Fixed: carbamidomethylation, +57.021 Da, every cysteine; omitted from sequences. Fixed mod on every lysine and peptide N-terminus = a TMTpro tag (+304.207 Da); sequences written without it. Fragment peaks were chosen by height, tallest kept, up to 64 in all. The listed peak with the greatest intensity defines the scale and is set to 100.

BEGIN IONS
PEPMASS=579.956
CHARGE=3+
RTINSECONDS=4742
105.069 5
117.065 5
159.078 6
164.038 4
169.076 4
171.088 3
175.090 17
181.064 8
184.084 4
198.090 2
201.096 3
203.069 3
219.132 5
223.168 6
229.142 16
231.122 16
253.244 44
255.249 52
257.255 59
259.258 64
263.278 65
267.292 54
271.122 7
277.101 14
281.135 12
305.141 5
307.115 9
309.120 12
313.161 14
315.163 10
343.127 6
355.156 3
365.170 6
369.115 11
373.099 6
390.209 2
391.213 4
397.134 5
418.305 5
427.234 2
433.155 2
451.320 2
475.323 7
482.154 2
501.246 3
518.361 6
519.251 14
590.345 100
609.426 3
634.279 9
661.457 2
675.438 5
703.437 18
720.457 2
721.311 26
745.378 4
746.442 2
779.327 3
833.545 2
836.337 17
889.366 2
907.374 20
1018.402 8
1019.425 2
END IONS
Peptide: LGDLQADSDESQR
Assignment confidence: very strong, 99%
Molecular formula: C64[13C]7H117N19[15N]2O29 | Explained intensity: 28% | Backbone bonds with an ion: 9 of 12 | Observed mass: 1736.846 Da
What each peak is:
- 390.21: y3+
- 519.25: y4+
- 634.28: y5+
- 721.31: y6+
- 836.34: y7+
- 907.37: y8+
- 475.32: b2+
- 590.35: b3+
- 703.44: b4+
- 501.25: y4-H2O+
- 889.37: y8-H2O+
- 1018.40: y9-NH3+
- 675.44: a4+

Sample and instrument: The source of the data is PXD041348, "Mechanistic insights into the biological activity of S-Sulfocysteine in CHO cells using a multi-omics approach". The sample derives from Cricetulus griseus. Sample details: run type: fraction series; strain: CHO-K1 GS; material: cells; extract: tryptic peptides, high pH reversed-phase fraction; fraction: fraction 1. Protein cleavage by trypsin. Acquired on timsTOF Pro.